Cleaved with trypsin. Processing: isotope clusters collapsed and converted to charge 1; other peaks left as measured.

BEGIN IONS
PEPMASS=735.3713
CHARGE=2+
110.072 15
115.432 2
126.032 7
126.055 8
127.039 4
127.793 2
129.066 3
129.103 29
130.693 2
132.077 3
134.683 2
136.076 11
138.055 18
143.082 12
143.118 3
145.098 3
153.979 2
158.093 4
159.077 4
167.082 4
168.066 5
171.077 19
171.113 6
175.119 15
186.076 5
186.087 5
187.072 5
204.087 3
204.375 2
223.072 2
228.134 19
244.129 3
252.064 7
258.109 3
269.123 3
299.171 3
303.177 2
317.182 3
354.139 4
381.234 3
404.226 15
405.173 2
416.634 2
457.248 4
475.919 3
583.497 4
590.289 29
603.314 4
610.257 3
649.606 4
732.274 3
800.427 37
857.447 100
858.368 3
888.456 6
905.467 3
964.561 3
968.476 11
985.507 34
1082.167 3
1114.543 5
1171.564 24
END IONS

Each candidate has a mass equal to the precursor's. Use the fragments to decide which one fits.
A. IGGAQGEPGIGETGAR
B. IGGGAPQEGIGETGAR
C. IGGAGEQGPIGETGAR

C
b and y ions matched: 9 for A, 7 for B and 12 for C.

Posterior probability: 99%
Peak identities: int(GA) 129.066, a2 143.118, y1-17 158.093, int(TG) 159.077, b2 171.113, y1 175.119, int(QG) 186.087, int(GE) 187.072, b3 228.134, int(EQ) 258.109, b4 299.171, y3 303.177, y4 404.226, y6 590.289, y8 800.427, y9 857.447, y10-17 968.476, y10 985.507, y11 1114.543, y12 1171.564